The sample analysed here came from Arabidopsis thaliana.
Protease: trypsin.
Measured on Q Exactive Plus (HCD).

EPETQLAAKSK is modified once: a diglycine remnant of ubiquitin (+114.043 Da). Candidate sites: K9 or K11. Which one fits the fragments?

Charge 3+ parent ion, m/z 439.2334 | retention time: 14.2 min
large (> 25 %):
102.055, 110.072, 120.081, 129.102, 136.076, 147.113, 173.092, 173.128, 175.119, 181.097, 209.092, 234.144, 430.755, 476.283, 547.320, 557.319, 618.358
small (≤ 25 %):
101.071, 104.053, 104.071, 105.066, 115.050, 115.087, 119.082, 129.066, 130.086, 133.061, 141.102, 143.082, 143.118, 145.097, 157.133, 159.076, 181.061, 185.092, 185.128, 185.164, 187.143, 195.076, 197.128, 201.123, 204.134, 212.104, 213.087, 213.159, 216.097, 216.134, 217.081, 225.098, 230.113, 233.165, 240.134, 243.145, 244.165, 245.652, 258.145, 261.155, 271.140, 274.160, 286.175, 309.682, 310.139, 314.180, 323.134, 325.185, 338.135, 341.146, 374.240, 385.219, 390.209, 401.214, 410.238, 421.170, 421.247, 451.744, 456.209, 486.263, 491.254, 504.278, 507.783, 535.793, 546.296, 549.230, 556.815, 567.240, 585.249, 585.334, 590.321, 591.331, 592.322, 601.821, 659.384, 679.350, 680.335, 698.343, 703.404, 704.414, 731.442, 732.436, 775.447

The modification is placed on K9, which gives EPETQLAAK[+114.0429]SK. Fits K9, not K11: y1 at 147.113 and y2 at 234.144.

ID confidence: near certain
Fragment matches: y4 547.320, y5 618.358, y1-18 129.102, y3 476.283, y1 147.113, b2-18 209.092, y2 234.144, a1 102.055, b5-18 567.240, imm(Q) 101.071, y6 731.442, y1-17 130.086, b5 585.249, b3-18 338.135, AAK[+114.0429] internal 385.219, PETQ internal 456.209, y7-18^2 421.247, y4^2 274.160, AK[+114.0429]S internal 401.214, y5^2 309.682, y2-18 216.134